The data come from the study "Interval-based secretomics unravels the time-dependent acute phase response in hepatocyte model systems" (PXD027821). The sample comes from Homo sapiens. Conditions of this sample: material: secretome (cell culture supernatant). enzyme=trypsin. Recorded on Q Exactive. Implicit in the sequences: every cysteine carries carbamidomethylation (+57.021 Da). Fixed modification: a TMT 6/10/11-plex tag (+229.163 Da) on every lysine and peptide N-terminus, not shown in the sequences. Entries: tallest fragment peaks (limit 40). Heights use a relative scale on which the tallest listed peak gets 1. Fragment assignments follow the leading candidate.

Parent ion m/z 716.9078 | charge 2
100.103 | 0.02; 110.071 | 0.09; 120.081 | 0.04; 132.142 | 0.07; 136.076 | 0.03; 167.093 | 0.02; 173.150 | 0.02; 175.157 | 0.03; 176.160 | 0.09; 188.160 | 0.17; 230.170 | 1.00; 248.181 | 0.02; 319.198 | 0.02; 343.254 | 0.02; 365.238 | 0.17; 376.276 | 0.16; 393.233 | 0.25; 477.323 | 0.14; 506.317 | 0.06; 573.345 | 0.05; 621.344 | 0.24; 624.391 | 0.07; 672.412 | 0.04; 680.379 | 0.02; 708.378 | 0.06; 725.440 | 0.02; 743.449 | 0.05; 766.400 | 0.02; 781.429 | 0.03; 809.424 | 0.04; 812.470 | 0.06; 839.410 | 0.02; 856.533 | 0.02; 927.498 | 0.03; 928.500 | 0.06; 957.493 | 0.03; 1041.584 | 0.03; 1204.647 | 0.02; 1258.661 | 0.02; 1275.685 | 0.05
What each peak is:
376.276,y1 +K
477.323,y2 +T
624.391,y3 +F
725.440,y4 +T
812.470,y5 +S
927.498,y6 +D
393.233,b1 +Y
506.317,b2 +L
621.344,b3 +D
708.378,b4 +S
809.424,b5 +T
365.238,a1
680.379,a4
781.429,a5
120.081,F immonium
136.076,Y immonium
230.170,whole tag
Putative peptide: YLDSTFTK
Confidence: confident, 99%
Modified residues: only the fixed ones
Monoisotopic mass: 1431.8015 Da
Precursor error: -0.3 ppm
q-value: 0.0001